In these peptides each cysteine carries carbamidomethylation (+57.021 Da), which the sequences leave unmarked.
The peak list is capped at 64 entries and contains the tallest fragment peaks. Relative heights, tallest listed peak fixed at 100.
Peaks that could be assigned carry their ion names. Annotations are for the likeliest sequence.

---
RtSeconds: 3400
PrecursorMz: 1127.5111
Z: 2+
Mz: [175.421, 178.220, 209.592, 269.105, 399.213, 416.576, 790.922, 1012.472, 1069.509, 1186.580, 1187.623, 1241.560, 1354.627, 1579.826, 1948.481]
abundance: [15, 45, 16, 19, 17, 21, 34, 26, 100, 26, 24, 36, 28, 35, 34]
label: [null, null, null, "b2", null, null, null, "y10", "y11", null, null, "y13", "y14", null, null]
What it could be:
1. HMSSSQELLGDGPPGPSSPMSR 60%
2. something unlisted 40%
Neutral mass: 2253.008 Da

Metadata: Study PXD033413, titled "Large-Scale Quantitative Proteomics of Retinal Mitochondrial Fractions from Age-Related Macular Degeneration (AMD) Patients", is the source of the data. The sample analysed here came from Homo sapiens. Digestion: trypsin. Data acquired on Orbitrap Fusion Lumos.